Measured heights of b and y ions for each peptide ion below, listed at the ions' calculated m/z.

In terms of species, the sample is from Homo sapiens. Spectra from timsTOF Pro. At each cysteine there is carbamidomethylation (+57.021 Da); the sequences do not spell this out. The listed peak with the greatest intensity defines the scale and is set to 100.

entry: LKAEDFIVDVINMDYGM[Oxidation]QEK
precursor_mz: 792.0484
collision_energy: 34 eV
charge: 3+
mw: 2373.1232
mz: [516.274,608.271,565.808,886.361,916.514,817.445,1130.609,409.226,771.334,1131.445,1031.541,557.293,1243.693,1017.402,1244.529]
rel_int: [100,100,99,78,71,70,68,66,63,50,49,48,44,41,41]
label: ["b9++","y5","b10++","y7","b8","b7","b10","b7++","y6","y9","b9","b5","b11","y8","y10"]

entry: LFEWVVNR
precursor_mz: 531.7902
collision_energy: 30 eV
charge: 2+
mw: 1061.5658
mz: [487.299,673.378,388.230,802.421,576.282,949.489]
rel_int: [100,86,78,72,54,9]
label: ["y4","y5","y3","y6","b4","y7"]

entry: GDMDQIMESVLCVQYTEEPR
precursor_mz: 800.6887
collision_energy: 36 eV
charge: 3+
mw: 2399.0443
mz: [511.251,922.427,547.182,631.305,794.368,1114.505,530.257,660.266,1106.449,1181.526,1294.610,920.349,791.306]
rel_int: [100,79,74,71,65,62,61,53,50,50,44,41,38]
label: ["y8++","y7","b5","y5","y6","y18++","y4","b6","b10","y9","y10","b8","b7"]

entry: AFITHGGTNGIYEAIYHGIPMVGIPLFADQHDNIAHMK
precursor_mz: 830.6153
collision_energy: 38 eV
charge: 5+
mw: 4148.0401
mz: [818.899,903.951,1539.737,627.325,1093.521,640.296,713.830,599.333,965.462,770.372,1221.115,828.403,450.222,486.249,1208.548,1069.542,433.245,875.441,923.450,713.376,547.264]
rel_int: [100,47,46,46,40,37,37,37,36,33,32,26,20,19,18,18,17,15,15,14,13]
label: ["y14++","y16++","y13","b6","y9","y11++","y12++","y5","y8","y13++","y22++","y7","b9++","y4","y10","b11","b4","y15++","b17++","y6","y9++"]

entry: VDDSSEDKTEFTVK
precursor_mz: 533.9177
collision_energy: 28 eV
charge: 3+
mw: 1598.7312
mz: [750.839,635.812,548.780,494.297,852.483,592.296,693.325,1183.584,967.509,623.340,724.388]
rel_int: [100,78,77,57,49,43,38,37,29,28,16]
label: ["y13++","y11++","y9++","y4","y7","y10++","y12++","y10","y8","y5","y6"]

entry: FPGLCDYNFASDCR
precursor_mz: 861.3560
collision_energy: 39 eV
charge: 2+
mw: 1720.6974
mz: [608.246,1032.420,1307.478,869.357,1147.447,575.265,537.209,302.150,755.314,335.150,853.355,1477.583,690.292,967.398,1387.562,245.128,1114.466,415.234,450.177,1185.503,1420.562,1272.535,1574.636]
rel_int: [100,90,86,85,85,79,78,74,66,50,49,46,45,42,35,25,21,17,16,15,10,9,2]
label: ["y5","y8","y10","y7","y9","b5","y4","b3","y6","y2","b7","y12","b6","b8","b12","b2","b9","b4","y3","b10","y11","b11","y13"]

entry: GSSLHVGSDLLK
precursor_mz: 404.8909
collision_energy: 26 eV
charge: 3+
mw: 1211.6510
mz: [260.197,534.806,434.748,731.430,373.281,632.361,868.489]
rel_int: [100,61,50,50,46,41,19]
label: ["y2","y10++","y8++","y7","y3","y6","y8"]